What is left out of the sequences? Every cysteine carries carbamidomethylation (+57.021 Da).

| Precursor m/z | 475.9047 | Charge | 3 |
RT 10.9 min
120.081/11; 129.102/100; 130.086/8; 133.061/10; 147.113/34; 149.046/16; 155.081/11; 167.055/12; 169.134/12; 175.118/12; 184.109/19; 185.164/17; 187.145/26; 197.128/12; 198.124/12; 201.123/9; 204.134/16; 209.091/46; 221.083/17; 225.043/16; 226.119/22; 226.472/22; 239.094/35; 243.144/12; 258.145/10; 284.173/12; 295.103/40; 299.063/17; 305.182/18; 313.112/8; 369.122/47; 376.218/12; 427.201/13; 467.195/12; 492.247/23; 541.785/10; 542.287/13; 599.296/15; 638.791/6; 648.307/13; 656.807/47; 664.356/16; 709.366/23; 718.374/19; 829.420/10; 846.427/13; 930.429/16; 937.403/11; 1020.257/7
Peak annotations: 129.10: y1-H2O; 130.09: y1-NH3; 147.11: y1; 201.12: a2; 204.13: y2; 258.15: y6-NH3++; 305.18: y3; 376.22: y4; 492.25: y10++; 541.79: y11++; 542.29: y11++ 13C; 599.30: y12++; 648.31: y13-NH3++; 656.81: y13++; 718.37: y8; 846.43: y9
Putative IDs:
- IDDVHQGEGVATGK (0.99)
Modifications: none
Calculated monoisotopic mass: 1424.6896 Da
Error: +1.9 ppm
Share of listed intensity explained: 38%
Backbone bonds with an ion: 10 of 13
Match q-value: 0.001

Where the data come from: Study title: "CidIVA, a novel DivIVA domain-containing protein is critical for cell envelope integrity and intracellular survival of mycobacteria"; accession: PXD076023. The study examines the function of DivIVA-domain proteins of Mycobacterium smegmatis, here the interaction partners of Msm5083 in lipid biogenesis. Anti-FLAG immunoprecipitates from a strain expressing 3XFLAG-tagged Msm5083 and from a control strain carrying the empty 3XFLAG vector, both grown 12 h, were compared in four biological replicates each. Experimental condition: organism: Mycobacterium smegmatis; material: cell lysate immunoprecipitate; treatment: anti-FLAG pull-down; time: 12 h growth. The proteins were cleaved with trypsin. Fragment spectra were generated by HCD and measured on orbitrap.